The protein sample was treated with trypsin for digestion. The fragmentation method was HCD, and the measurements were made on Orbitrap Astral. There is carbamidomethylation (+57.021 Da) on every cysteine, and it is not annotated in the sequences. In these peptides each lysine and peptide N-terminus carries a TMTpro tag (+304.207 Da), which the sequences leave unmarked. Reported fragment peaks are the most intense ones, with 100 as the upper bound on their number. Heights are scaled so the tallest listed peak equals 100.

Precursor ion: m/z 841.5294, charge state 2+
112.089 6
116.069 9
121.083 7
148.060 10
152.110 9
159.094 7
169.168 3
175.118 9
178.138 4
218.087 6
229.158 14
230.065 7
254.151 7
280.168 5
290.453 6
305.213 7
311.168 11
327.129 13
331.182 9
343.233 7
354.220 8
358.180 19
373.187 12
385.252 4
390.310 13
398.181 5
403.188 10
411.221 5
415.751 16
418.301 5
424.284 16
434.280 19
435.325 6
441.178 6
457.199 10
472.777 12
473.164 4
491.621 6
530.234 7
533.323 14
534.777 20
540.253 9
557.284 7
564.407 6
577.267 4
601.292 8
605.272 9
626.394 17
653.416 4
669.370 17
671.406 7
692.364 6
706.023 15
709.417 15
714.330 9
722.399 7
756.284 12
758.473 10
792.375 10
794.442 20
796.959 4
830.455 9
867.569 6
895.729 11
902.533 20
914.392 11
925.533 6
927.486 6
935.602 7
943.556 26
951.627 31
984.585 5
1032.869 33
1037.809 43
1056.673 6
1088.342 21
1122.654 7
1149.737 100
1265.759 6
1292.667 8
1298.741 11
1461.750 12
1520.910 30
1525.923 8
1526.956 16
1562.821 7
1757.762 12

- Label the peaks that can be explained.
  y1 175.118 | whole tag 305.213 | y3 385.252 | a1 390.310 | b1 418.301 | b2 533.323 | y6 626.394 | y9 951.627 | b7 1056.673 | y11 1149.737

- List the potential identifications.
  - IDPTVLLGALPLR, 0.98

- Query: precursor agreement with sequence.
  With a calculated m/z of 841.5304, the error comes to -1.2 ppm.

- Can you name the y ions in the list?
  y1, y3, y6, y9 and y11.